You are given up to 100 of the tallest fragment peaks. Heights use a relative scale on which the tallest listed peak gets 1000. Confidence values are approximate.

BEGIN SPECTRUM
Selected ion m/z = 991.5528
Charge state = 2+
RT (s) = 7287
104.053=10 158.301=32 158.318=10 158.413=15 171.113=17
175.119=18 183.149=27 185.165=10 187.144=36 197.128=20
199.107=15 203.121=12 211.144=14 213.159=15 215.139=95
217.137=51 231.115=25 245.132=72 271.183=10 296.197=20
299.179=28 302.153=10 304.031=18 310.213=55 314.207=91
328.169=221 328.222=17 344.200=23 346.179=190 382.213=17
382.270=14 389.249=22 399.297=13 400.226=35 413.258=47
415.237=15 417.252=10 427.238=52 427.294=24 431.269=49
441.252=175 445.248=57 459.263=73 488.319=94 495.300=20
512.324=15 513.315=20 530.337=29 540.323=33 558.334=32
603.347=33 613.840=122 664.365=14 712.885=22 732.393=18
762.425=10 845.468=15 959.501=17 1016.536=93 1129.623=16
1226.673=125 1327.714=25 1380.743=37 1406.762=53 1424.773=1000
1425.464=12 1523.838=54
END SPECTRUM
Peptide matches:
1. MLTLVPTPIGNLEDVTLR, firm
Mods: none | Chemical formula: C88H152N22O27S | Monoisotopic mass: 1981.0918 Da | Mass error: -0.4 ppm | Share of listed intensity explained: 85% | Bonds covered: 14 of 17 | Protein match: Ribosomal RNA small subunit methyltransferase I (rsmI, A0AAI8QG21) | Residues: 1-18 | Neutral mass: 1981.091 Da | Order taken from the database: M1-L2, G10-N11, T16-L17
Identified fragments:
1424.773 → y13
328.169 → b3-H2O
346.179 → b3
441.252 → b4-H2O
1226.673 → y11
613.840 → y11(2+)
215.139 → LT internal
488.319 → y4
1016.536 → y9
314.207 → TLV internal
459.263 → b4
245.132 → b2
310.213 → LVP internal
1523.838 → y14
1406.762 → y13-H2O
217.137 → a2
431.269 → a4
187.144 → LT-CO internal
540.323 → b5-H2O
603.347 → y5
558.334 → b5
530.337 → a5
183.149 → PI-CO internal
1327.714 → y12
427.294 → LTLV internal
712.885 → y13(2+)
389.249 → y3
296.197 → TLV-H2O internal
197.128 → VP internal
732.393 → y6
175.119 → y1
328.222 → LTL internal
171.113 → IG internal
1129.623 → y10
213.159 → LV internal
199.107 → PT internal
845.468 → y7
211.144 → PI internal
664.365 → y12(2+)
104.053 → immonium M
762.425 → y14(2+)
185.165 → LV-CO internal

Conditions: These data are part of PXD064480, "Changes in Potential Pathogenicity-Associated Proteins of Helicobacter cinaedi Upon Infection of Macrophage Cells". Sample origin: Helicobacter cinaedi CCUG 18818 = ATCC BAA-847. Sample details: strain: ATCC BAA-847. Digested with trypsin. The instrument used was Q Exactive HF.